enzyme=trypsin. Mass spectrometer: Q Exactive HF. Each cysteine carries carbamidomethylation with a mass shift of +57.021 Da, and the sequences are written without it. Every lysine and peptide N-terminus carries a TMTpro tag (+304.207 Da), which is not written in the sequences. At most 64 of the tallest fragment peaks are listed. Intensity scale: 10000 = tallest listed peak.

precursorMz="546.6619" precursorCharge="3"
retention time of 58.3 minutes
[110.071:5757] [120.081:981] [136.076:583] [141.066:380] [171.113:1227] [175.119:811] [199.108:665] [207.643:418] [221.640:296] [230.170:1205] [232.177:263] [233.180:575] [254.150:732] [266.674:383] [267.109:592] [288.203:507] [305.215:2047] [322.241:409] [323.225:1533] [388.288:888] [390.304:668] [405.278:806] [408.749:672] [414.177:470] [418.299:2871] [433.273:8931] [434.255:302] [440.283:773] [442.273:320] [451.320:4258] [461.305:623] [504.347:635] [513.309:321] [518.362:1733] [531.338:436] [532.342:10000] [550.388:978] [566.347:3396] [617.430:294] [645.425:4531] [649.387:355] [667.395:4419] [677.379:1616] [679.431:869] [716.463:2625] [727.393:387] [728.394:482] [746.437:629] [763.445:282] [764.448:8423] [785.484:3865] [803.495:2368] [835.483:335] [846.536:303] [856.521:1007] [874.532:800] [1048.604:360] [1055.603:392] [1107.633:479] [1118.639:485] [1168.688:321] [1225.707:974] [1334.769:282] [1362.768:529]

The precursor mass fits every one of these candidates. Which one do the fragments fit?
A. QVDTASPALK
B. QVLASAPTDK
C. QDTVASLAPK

Final answer: B, QVLASAPTDK.

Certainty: 99%
Ions assigned:
mz,ion
171.113,int PT-CO
199.108,int PT
305.215,intact tag
405.278,a(1)+
433.273,b(1)+
451.320,y(1)+
504.347,a(2)+
532.342,b(2)+
566.347,y(2)+
617.430,a(3)+
645.425,b(3)+
649.387,y(3)-H2O+
667.395,y(3)+
716.463,b(4)+
746.437,y(4)-H2O+
764.448,y(4)+
785.484,b(5)-H2O+
803.495,b(5)+
835.483,y(5)+
846.536,a(6)+
856.521,b(6)-H2O+
874.532,b(6)+
1055.603,b(8)-NH3+